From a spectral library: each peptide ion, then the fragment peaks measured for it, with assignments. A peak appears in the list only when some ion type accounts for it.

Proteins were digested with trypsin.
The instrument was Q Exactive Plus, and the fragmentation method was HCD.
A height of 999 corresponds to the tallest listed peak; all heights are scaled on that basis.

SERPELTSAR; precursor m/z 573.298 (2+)
84.045 | 203 (immonium E-H2O),
86.097 | 392 (immonium L/I),
102.055 | 57 (immonium E),
112.087 | 385 (immonium R-NH3),
157.108 | 104 (y1-H2O),
158.092 | 334 (y1-NH3),
175.119 | 999 (y1),
189.087 | 248 (a2),
217.082 | 370 (b2),
229.128 | 120 (y2-NH3),
345.186 | 55 (a3),
356.153 | 45 (b3-NH3),
373.182 | 350 (b3),
387.207 | 54 (y7++),
434.232 | 48 (y4),
456.745 | 147 (y8-NH3++),
465.257 | 116 (y8++),
547.322 | 181 (y5),
599.271 | 65 (b5),
676.362 | 43 (y6),
712.351 | 59 (b6),
773.416 | 476 (y7),
813.399 | 47 (b7),
971.454 | 98 (b9)
Match probability: 99%

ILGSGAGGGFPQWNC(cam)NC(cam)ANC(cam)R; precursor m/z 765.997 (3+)
158.092 | 43 (y1-NH3),
159.091 | 999 (immonium W),
171.112 | 33 (int LG),
175.118 | 351 (y1),
186.087 | 27 (int AN),
198.087 | 32 (int SGA-H2O),
198.123 | 199 (int PQ-CO),
199.180 | 595 (a2),
216.097 | 37 (int SGA),
226.118 | 879 (int PQ),
227.175 | 256 (b2),
243.109 | 32 (int GAGG),
258.143 | 29 (int LGS),
273.118 | 98 (int GSGA),
275.080 | 156 (int NC(cam)),
284.196 | 48 (b3),
301.129 | 48 (int WN),
318.122 | 35 (y2-NH3),
319.140 | 32 (int GGGF),
335.149 | 175 (y2),
373.185 | 27 (int FPQ),
412.197 | 44 (int PQW),
449.191 | 181 (y3),
477.664 | 41 (y7++),
520.228 | 227 (y4),
526.239 | 27 (int PQWN),
652.338 | 48 (b9-H2O),
680.258 | 168 (y5),
777.272 | 44 (y6-NH3),
799.409 | 90 (b10-H2O),
817.410 | 49 (b10),
954.326 | 195 (y7),
1051.337 | 34 (y8-NH3),
1068.366 | 273 (y8),
1254.456 | 108 (y9)
Match probability: 99%

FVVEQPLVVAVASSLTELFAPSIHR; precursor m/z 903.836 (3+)
199.144 | 30 (int VV),
201.123 | 141 (int SL),
211.144 | 373 (int PL),
219.149 | 999 (a2),
229.118 | 255 (int VE),
240.097 | 105 (int EQ-H2O),
247.144 | 983 (b2),
258.108 | 177 (int EQ),
270.182 | 93 (int VVA),
295.151 | 60 (y2-NH3),
310.213 | 422 (int PLV),
312.179 | 101 (y2),
339.204 | 64 (int QPL),
341.218 | 29 (int VAVA),
346.213 | 197 (b3),
357.177 | 188 (int VEQ),
409.282 | 162 (int PLVV),
447.262 | 44 (a4),
475.253 | 121 (b4),
480.318 | 299 (int PLVVA),
579.388 | 131 (int PLVVAV),
592.326 | 66 (y5-NH3),
603.313 | 76 (b5),
609.347 | 709 (y5),
680.385 | 430 (y6),
827.453 | 429 (y7),
894.509 | 26 (b8-H2O),
912.521 | 73 (b8),
940.537 | 270 (y8),
1011.592 | 27 (b9),
1054.106 | 24 (y20++),
1069.585 | 180 (y9),
1082.629 | 59 (b10),
1170.627 | 371 (y10),
1283.717 | 129 (y11),
1370.747 | 159 (y12),
1457.777 | 269 (y13),
1528.811 | 451 (y14),
1627.878 | 145 (y15),
1628.883 | 173 (y15 isotope),
1698.922 | 204 (y16),
1797.988 | 142 (y17)
Match probability: 99%